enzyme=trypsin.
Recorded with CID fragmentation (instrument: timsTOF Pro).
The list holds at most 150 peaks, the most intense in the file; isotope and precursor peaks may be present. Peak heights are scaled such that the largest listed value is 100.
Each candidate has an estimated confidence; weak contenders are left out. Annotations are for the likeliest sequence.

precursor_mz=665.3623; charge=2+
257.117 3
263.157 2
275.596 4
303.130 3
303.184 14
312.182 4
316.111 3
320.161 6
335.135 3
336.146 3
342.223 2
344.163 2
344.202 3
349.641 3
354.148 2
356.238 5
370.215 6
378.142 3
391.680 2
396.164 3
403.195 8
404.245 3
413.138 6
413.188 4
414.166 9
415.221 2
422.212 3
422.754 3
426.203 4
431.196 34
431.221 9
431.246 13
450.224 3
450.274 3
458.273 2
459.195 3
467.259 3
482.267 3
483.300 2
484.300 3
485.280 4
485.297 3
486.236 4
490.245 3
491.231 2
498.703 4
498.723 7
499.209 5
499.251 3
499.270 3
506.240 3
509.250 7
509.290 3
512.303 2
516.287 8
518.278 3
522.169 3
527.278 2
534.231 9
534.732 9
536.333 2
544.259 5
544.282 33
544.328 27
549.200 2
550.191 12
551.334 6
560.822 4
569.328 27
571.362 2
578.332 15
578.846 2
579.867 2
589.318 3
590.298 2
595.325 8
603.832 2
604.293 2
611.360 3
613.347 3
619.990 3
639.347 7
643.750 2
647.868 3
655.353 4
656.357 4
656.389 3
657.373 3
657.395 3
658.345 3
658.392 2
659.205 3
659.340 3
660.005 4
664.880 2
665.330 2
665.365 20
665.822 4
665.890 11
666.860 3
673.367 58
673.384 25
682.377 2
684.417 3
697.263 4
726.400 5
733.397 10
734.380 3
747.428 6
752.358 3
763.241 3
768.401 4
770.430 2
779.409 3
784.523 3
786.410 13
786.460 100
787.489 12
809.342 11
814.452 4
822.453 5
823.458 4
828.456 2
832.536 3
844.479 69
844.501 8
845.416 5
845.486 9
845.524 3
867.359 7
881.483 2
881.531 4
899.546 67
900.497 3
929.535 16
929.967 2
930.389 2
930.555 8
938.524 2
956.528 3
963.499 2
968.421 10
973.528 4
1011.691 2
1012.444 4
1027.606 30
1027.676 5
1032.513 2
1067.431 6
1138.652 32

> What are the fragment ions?
mz,ion
303.184,y2 +QR
431.246,y3 +Q
544.328,y4 +I
673.367,y5 +E
786.460,y6 +L
899.546,y7 +I
450.274,y7^2+
1027.606,y8 +Q
578.332,y9^2+ +Q
303.130,b3 +SSQ
431.196,b4 +Q
544.282,b5 +I
657.373,b6 +L
786.410,b7 +E
881.531,y7-H2O
1138.652,y9-NH3
569.328,y9-H2O^2+
613.347,y10-NH3^2+
413.188,b4-H2O
414.166,b4-NH3
768.401,b7-H2O
881.483,b8-H2O
516.287,a5
344.163,SQQ internal
370.215,QQI internal
483.300,QQIL internal

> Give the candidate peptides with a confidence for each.
* SSQQILEIQQR (99%)

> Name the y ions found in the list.
y2, y3, y4, y5, y6, y7, y8 and y9.

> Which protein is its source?
L-arabinokinase (ARA1, O23461), residues 996 to 1006 (shared; other genes: 3).

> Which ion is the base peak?
Peak m/z 786.460 -> y6: the last 6 residues (LEIQQR), charge 1+.